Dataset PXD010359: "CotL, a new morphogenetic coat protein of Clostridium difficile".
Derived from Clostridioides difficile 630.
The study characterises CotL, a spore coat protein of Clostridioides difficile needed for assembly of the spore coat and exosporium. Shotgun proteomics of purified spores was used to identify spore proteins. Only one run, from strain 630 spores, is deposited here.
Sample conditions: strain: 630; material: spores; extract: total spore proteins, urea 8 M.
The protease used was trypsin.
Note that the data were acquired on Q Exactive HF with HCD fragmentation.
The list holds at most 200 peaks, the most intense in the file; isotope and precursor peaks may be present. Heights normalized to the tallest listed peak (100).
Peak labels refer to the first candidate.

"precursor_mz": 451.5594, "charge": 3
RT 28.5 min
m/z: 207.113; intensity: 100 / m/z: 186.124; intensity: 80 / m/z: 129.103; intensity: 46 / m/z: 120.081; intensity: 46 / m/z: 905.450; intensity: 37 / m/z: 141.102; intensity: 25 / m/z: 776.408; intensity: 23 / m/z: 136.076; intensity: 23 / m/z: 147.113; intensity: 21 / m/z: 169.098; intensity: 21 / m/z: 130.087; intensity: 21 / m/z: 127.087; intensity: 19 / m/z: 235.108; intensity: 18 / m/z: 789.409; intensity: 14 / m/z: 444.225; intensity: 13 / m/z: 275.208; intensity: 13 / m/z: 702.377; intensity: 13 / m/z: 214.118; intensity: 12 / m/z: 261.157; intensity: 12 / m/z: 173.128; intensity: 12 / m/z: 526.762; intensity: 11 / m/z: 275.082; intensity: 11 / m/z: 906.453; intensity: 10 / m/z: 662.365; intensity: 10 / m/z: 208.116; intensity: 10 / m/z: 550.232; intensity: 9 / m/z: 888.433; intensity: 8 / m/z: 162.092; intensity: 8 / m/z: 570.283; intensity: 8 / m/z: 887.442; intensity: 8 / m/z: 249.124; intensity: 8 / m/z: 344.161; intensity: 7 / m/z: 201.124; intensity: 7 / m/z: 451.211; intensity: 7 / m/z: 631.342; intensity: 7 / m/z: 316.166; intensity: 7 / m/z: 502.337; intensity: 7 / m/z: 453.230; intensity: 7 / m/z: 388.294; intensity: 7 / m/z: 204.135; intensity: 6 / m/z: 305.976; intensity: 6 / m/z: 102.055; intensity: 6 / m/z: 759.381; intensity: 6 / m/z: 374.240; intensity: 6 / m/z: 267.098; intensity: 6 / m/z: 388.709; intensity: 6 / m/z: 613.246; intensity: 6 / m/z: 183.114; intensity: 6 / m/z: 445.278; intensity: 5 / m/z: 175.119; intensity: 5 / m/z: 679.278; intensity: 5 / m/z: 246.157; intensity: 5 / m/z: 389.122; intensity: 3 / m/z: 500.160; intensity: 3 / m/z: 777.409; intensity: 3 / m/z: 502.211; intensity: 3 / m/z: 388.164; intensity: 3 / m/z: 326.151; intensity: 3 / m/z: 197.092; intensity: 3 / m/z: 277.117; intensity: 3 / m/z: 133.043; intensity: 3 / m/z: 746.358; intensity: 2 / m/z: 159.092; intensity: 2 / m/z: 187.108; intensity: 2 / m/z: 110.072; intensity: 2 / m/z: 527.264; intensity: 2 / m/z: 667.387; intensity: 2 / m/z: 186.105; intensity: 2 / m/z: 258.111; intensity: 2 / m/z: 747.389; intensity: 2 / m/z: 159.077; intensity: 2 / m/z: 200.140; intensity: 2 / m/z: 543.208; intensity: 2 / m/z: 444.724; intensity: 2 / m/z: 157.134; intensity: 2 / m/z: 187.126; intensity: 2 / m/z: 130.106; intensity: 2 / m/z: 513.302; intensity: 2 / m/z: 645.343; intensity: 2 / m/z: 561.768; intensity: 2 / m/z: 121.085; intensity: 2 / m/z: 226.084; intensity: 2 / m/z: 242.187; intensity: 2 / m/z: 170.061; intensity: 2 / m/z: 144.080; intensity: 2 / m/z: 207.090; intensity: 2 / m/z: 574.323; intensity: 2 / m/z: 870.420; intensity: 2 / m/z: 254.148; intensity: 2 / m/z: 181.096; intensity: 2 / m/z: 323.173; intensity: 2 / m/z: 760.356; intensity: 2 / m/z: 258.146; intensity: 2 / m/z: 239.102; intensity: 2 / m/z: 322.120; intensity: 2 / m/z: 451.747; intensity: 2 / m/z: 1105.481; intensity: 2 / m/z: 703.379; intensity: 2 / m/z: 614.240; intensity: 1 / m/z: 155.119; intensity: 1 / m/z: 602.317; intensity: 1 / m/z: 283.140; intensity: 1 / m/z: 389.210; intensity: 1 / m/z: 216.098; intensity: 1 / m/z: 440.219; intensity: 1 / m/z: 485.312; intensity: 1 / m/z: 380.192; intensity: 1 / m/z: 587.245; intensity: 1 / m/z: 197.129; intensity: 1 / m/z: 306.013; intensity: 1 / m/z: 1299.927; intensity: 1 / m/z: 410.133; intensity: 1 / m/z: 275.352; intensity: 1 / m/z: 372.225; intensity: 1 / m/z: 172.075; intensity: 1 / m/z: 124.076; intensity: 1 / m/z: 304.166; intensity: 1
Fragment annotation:
- 147.113: y1
- 275.208: y2
- 388.294: y3
- 502.337: y4
- 662.365: y5
- 776.408: y6
- 388.709: y6 2+
- 905.450: y7
- 453.230: y7 2+
- 526.762: y8 2+
- 570.283: y9 2+
- 214.118: b2
- 129.103: y1-H2O
- 130.087: y1-NH3
- 485.312: y4-NH3
- 645.343: y5-NH3
- 323.173: y5-NH3 2+
- 759.381: y6-NH3
- 380.192: y6-NH3 2+
- 887.442: y7-H2O
- 888.433: y7-NH3
- 444.225: y7-H2O 2+
- 561.768: y9-NH3 2+
- 197.092: b2-NH3
- 283.140: b3-H2O
- 186.124: a2
- 169.098: internal VS-H2O
- 187.108: internal VS
- 207.113: internal SF-CO
- 235.108: internal SF
- 242.187: internal LK
- 249.124: internal FE-CO
- 275.082: internal NC[Carbamidomethyl]
- 277.117: internal FE
- 388.164: internal C[Carbamidomethyl]NL
- 389.122: internal NC[Carbamidomethyl]N
- 502.211: internal NC[Carbamidomethyl]NL
- 102.055: immonium E
- 120.081: immonium F
- 133.043: immonium C(cam)
- 121.085: immonium F iso1
- 130.106: y1-H2O iso1
- 187.126: a2 iso1
- 208.116: internal SF-CO iso1
- 389.210: y6 2+ iso1
- 444.724: y7-H2O 2+ iso1
- 527.264: y8 2+ iso1
- 777.409: y6 iso1
- 906.453: y7 iso1
Plausible peptides:
  NVSFENC[Carbamidomethyl]NLKK 99%
Modified residues: carbamidomethylation on C7
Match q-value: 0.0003
Protein match: Pentapeptide repeat-containing protein (CD630_27030, Q183D8)
Location: 62-72
Order not shown by the fragments: N1-V2